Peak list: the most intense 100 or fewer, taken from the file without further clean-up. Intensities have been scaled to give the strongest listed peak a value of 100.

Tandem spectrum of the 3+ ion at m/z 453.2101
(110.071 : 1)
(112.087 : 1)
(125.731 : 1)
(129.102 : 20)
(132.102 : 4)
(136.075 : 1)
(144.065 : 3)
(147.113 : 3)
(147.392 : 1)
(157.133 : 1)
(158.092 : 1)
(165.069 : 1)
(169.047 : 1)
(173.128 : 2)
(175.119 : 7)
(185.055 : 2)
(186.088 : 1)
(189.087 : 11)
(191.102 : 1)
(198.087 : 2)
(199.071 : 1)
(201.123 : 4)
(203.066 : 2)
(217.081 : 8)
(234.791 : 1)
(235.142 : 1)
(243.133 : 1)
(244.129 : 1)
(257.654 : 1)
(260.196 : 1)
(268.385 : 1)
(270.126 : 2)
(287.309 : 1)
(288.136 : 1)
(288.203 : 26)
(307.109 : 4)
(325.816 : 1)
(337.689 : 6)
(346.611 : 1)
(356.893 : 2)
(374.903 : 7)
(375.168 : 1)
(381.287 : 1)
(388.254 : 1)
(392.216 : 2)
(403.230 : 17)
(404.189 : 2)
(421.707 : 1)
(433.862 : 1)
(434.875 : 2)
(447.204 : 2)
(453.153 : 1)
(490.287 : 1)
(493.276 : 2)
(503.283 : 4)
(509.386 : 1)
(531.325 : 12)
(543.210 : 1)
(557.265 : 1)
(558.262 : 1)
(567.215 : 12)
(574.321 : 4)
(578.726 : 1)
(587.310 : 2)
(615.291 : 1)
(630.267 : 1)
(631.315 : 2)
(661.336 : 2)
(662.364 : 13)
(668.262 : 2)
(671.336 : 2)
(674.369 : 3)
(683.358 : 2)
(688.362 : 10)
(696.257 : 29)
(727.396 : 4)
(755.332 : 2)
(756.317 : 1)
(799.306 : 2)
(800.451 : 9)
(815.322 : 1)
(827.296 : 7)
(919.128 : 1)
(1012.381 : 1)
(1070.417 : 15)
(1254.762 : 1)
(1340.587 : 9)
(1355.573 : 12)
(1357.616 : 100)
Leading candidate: [+57.0215]-NHEEEMKDLR
Estimated confidence: 70%
Alternatives: anything else (30%)
Measured neutral mass: 1356.608 Da
Ions assigned: 1357.616 [prec], 696.257 [b5], 288.203 [y2], 403.230 [y3], 1070.417 [b8], 662.364 [y5], 567.215 [b4], 531.325 [y4], 175.119 [y1], 827.296 [b6], 668.262 [a5], 447.204 [prec-H2O(3+)], 799.306 [a6], 110.071 [imm(H)], 375.168 [int(MKD)], 158.092 [y1-NH3], 257.654 [y4-NH3(2+)], 112.087 [imm(R-NH3)]

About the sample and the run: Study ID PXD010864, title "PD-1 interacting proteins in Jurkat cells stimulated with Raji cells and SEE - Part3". The sample comes from Homo sapiens. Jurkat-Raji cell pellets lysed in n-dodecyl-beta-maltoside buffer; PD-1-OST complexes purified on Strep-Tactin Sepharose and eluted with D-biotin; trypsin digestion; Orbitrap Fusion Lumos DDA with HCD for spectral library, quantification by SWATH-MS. Recorded for this sample: strain: Jurkat T cells with Raji B cells; material: cell lysate; extract: Strep-Tactin affinity purification of PD-1 complexes. Proteins were digested with trypsin. The mass spectrometer was Orbitrap Fusion Lumos. Fragment peaks have been charge-reduced to 1+ wherever their charge could be determined.